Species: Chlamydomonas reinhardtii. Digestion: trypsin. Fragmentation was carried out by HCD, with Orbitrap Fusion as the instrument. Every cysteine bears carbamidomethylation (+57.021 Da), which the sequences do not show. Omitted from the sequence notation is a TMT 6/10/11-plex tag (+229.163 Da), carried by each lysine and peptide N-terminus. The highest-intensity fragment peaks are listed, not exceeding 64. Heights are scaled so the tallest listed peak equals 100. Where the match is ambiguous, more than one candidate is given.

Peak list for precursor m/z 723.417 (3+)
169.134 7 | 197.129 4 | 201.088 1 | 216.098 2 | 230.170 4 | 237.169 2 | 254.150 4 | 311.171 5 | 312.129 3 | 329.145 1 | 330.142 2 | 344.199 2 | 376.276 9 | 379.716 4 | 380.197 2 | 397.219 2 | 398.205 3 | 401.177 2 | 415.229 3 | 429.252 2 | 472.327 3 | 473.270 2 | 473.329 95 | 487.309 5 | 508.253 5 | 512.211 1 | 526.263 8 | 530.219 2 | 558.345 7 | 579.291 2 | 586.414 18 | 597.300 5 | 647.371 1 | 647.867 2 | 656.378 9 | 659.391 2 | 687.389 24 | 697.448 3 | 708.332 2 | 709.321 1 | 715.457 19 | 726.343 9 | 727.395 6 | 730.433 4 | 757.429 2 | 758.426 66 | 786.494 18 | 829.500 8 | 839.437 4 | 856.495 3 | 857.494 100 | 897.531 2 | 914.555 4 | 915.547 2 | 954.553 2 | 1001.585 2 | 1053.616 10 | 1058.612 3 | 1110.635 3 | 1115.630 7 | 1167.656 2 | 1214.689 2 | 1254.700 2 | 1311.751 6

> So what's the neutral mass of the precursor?
2167.229 Da, the result of (m/z minus 1.00728) times 3.

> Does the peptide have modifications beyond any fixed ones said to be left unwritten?
No, there is none to report.

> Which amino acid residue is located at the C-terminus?
Lysine, written K.

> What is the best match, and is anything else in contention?
SGLAEAVPVGGSQAELPK
Reliability: 0.99

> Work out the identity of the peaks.
169.134 = internal VP-CO | 197.129 = internal VP | 201.088 = internal AE | 216.098 = internal SQ | 230.170 = whole tag | 237.169 = y2++ | 254.150 = internal PVG | 311.171 = internal PVGG | 329.145 = internal QAE | 330.142 = internal GGSQ | 376.276 = y1 | 398.205 = internal PVGGS | 473.329 = y2 | 487.309 = b3 | 526.263 = internal PVGGSQ | 558.345 = b4 | 586.414 = y3 | 647.371 = y11-H2O++ | 647.867 = y11-NH3++ | 656.378 = y11++ | 659.391 = a5 | 687.389 = b5 | 697.448 = y4-H2O | 715.457 = y4 | 730.433 = a6 | 758.426 = b6 | 786.494 = y5 | 829.500 = a7 | 857.494 = b7 | 897.531 = y6-NH3 | 914.555 = y6 | 954.553 = b8 | 1001.585 = y7 | 1053.616 = b9 | 1058.612 = y8 | 1110.635 = b10 | 1115.630 = y9 | 1167.656 = b11 | 1214.689 = y10 | 1254.700 = b12 | 1311.751 = y11

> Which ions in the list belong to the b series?
b3, b4, b5, b6, b7, b8, b9, b10, b11 and b12.

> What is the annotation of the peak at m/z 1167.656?
mz=1167.656; ion=b11; description=the first 11 residues (SGLAEAVPVGG), charge 1+

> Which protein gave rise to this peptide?
Uncharacterized protein (CHLRE_09g396800v5, A0A2K3DD56), residues 352 to 369.

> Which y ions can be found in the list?
y1, y2, y3, y4, y5, y6, y7, y8, y9, y10 and y11.